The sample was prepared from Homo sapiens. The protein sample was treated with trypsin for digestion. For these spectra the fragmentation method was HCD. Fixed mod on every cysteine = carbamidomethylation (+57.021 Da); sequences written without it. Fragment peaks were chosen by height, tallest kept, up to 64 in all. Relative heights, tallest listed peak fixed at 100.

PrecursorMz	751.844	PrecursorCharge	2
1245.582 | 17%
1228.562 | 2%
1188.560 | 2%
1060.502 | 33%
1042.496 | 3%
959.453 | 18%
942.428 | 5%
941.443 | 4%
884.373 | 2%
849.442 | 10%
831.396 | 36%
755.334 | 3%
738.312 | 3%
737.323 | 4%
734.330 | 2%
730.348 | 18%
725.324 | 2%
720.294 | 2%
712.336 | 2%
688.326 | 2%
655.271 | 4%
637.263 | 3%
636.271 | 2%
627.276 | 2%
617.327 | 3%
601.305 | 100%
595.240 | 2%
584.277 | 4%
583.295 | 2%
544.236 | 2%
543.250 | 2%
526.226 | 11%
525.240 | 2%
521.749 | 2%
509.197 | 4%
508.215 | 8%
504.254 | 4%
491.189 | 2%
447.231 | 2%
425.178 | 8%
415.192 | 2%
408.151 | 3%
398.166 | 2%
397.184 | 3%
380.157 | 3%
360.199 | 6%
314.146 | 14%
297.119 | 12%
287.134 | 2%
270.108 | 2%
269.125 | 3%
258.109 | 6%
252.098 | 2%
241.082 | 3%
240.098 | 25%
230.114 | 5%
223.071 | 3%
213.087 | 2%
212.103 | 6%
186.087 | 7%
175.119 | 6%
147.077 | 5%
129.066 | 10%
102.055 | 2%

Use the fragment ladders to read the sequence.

The 2+ precursor at m/z 751.844 corresponds to a neutral mass of 1501.673 Da.

y series, read from the C-terminus, starting from water plus a proton (19.018):
y1 175.119: +156.101 = R
y3 360.199: +185.080 = a mass that would fit A + N, or G + Q
y4 447.231: +87.032 = S
y5 504.254: +57.023 = G
y6 601.305: +97.051 = P
y7 730.348: +129.043 = possibly E
y8 831.396: +101.048 = T
y9 959.453: +128.057 = Q
y10 1060.502: +101.049 = T
y11 1188.560: +128.058 = Q
y12 1245.582: +57.022 = G
From the last y ion to the intact peptide (MH+): 257.10 = a mass that would fit A + W, or C(+57.02) + P, or E + Q

b series (read from the N-terminus; start 1.007, a proton):
b2 258.109: +257.102 = a mass that would fit A + W, or C(+57.02) + P, or E + Q
b? 544.236: +286.127 = an unassigned stretch

Partial sequence: (257.102 Da)GQTQT(129.043 Da)PGS(185.080 Da)R.

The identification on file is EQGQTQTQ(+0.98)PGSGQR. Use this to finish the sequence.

The gap of 257.102 is EQ, calculated 257.101.
The gap of 129.043 is Q(+0.98), calculated 129.043.
The gap of 185.080 is GQ, calculated 185.080.
Its calculated mass is 1501.676 Da, and the precursor gives 1501.673.

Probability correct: 0.99
Assignments:
y1: 175.119
y3: 360.199
y4: 447.231
y5: 504.254
y6: 601.305
y7: 730.348
y8: 831.396
y9: 959.453
y10: 1060.502
y11: 1188.560
y12: 1245.582
b2: 258.109
b5: 544.236
y6-H2O: 583.295
y6-NH3: 584.277
y7-H2O: 712.336
y9-H2O: 941.443
y9-NH3: 942.428
y10-H2O: 1042.496
y10-H2O^2: 521.749
y12-NH3: 1228.562
b2-H2O: 240.098
b2-NH3: 241.082
b3-H2O: 297.119
b4-H2O: 425.178
b5-H2O: 526.226
b6-NH3: 655.271
b7-H2O: 755.334
b8-H2O: 884.373
a1: 102.055
a2: 230.114
a3: 287.134
internal-QG: 186.087
internal-QGQ: 314.146
internal-QGQT: 415.192